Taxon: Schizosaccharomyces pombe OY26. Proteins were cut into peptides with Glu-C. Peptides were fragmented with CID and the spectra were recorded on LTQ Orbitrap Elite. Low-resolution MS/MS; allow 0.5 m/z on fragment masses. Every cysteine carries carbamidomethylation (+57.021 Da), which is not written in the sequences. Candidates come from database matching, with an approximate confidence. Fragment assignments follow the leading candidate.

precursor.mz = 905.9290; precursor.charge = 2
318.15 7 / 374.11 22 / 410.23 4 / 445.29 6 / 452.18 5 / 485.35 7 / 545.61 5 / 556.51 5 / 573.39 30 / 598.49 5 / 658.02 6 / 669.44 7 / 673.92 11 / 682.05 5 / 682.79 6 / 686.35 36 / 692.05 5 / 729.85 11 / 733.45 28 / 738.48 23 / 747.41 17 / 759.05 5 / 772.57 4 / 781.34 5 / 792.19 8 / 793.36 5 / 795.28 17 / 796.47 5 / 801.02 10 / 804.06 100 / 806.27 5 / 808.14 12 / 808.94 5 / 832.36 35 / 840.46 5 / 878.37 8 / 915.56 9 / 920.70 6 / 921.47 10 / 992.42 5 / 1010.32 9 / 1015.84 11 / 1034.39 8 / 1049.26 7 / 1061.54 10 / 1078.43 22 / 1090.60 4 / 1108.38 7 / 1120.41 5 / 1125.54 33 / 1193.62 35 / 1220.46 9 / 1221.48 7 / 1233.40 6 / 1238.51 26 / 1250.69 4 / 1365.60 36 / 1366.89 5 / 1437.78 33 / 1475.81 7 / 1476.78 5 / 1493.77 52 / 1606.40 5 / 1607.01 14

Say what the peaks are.
318.15 y3 | 733.45 y7 | 1010.32 y9 | 1125.54 y10 | 1238.51 y11 | 1437.78 y13 | 374.11 b3 | 445.29 b4 | 573.39 b5 | 686.35 b6 | 915.56 b8 | 1078.43 b9 | 1193.62 b10 | 1250.69 b11 | 1365.60 b12 | 1493.77 b13 | 1607.01 b14 | 878.37 y8-H2O | 992.42 y9-H2O | 1108.38 y10-NH3 | 1220.46 y11-H2O | 556.51 b5-NH3 | 669.44 b6-NH3 | 1061.54 b9-NH3 | 1475.81 b13-H2O

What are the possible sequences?
FILAQIDNYDGDQLGE, 0.99

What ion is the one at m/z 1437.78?
The ion observed at m/z 1437.78 is y13. It represents the last 13 residues (AQIDNYDGDQLGE), charge 1+.

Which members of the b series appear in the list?
b3, b4, b5, b6, b8, b9, b10, b11, b12, b13 and b14.

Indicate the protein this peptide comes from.
Putative glycine--tRNA ligase (grs1, Q10179), residues 163 to 178.

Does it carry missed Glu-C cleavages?
Missed sites: 0.